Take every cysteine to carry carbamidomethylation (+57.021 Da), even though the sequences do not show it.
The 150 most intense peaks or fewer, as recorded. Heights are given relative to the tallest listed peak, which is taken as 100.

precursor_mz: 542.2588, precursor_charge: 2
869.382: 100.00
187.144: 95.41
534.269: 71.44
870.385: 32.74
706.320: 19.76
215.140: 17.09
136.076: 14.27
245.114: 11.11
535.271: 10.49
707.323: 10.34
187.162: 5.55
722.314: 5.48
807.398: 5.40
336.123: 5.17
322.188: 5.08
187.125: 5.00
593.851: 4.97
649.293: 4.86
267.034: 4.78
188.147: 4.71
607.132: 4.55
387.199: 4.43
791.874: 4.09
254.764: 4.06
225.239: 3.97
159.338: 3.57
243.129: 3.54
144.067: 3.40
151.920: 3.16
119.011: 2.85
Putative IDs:
  TIYGDPDRF, 99%
PTMs: none
Calculated monoisotopic mass: 1082.5033 Da
Mass error: -0.2 ppm
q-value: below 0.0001
Protein's organism: Ferrimicrobium acidiphilum
Observed mass: 1082.503 Da
Termini: one end was not made by the enzyme
Order not shown by the fragments: T1-I2, P6-D7, R8-F9
Assignments: y2 (322.188) | y4 (534.269) | y5 (649.293) | y6 (706.320) | y7 (869.382) | b2 (215.140) | a2 (187.144) | Imm-Y (136.076) | a2 isotope (188.147) | y4 isotope (535.271) | y6 isotope (707.323) | y7 isotope (870.385)

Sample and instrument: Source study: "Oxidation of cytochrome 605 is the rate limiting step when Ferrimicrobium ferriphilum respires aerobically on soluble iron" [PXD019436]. Source species: Ferrimicrobium acidiphilum DSM 19497. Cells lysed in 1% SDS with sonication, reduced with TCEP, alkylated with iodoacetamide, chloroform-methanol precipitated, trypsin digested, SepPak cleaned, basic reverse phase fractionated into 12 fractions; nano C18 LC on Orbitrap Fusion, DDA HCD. Recorded for this sample: strain: DSM 19497; material: cells. Cleavage enzyme: trypsin. The instrument was Orbitrap Fusion, and the fragmentation method was HCD.